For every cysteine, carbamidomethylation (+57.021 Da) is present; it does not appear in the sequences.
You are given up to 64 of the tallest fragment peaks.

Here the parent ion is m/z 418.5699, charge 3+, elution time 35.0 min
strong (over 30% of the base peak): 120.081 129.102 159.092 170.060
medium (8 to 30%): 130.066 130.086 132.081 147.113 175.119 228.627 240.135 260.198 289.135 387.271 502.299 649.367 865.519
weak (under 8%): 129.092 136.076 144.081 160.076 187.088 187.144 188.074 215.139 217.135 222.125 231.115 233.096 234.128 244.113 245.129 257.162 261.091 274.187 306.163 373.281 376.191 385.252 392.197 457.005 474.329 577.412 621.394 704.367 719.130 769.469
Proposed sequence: MEKPFFTLLK (prob. 99%)
PTMs: none
Formula: C61H96N12O14S
Monoisotopic mass: 1252.6890 Da
Share of listed intensity explained: 43%
Bonds covered: 7 of 9
Precursor neutral mass: 1252.688 Da
Explained peaks:
120.08 imm(F)
129.10 y1-H2O
130.09 y1-NH3
147.11 y1
187.14 y3++
233.10 a2
260.20 y2
261.09 b2
373.28 y3
392.20 int. PFF
474.33 y4
621.39 y5
865.52 y7

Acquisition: Protease used: trypsin. Setup: Q Exactive HF, HCD.